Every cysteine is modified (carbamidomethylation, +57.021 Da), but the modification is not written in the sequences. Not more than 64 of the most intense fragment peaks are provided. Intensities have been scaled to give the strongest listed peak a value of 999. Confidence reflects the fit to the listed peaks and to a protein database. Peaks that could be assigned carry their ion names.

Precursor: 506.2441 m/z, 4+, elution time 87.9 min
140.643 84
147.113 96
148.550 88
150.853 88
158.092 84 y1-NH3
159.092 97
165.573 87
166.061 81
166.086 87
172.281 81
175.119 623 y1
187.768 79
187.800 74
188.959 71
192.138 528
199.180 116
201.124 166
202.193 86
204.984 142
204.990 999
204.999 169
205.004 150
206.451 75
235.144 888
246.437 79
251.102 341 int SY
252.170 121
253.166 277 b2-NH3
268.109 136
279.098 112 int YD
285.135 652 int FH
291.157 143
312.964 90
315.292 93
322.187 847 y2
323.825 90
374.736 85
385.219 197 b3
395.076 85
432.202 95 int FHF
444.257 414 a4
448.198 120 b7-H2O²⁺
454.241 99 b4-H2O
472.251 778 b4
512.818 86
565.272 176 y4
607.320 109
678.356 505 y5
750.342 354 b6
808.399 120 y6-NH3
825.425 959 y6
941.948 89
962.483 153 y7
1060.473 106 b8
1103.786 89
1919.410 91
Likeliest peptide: LRDSYDYFHFLNEFR (prob. 0.99)
Chemical formula: C95H128N24O26
Precursor mass error: +2.0 ppm
Matched intensity: 55%
Backbone bonds with an ion: 9 of 14
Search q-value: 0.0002

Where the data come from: Protein cleavage by trypsin. Data were collected on Q Exactive.